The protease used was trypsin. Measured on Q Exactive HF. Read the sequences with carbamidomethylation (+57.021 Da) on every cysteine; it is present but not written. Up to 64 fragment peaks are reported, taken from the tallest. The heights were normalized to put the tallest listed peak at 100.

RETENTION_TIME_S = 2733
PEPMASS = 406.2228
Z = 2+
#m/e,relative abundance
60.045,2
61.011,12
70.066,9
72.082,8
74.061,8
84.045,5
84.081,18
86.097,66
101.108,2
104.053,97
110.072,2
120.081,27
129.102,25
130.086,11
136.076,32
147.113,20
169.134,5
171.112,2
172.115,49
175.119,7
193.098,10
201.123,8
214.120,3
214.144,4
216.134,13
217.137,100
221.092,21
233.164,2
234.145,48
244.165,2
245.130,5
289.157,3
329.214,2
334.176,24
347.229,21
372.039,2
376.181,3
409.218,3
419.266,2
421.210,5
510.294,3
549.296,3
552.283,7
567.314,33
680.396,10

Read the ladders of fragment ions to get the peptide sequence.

The precursor appears at m/z 406.2228 with charge 2+; its neutral mass is 810.431 Da.

y series, read from the C-terminus, beginning at water plus a proton (19.018):
y1 147.113: +128.095 = K
y2 234.145: +87.032 = S
y3 347.229: +113.084 = L/I
y4 510.294: +163.065 = Y
y5 567.314: +57.020 = G
y6 680.396: +113.082 = L/I
Difference between MH+ and the last y ion: 131.04 = M

We match the spectrum to MIGYLSK, calculated mass 810.431 Da. The ladders do not distinguish L from I.

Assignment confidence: confident, 99%
What each peak is: 60.045 -> imm S; 84.081 -> imm K-17; 86.097 -> imm L/I; 101.108 -> imm K; 104.053 -> imm M; 129.102 -> y1-18; 130.086 -> y1-17; 136.076 -> imm Y; 147.113 -> y1; 171.112 -> internal IG; 193.098 -> internal GY-28; 201.123 -> internal LS; 216.134 -> y2-18; 217.137 -> a2; 221.092 -> internal GY; 234.145 -> y2; 245.130 -> b2; 329.214 -> y3-18; 334.176 -> internal IGY; 347.229 -> y3; 421.210 -> internal GYLS; 510.294 -> y4; 567.314 -> y5; 680.396 -> y6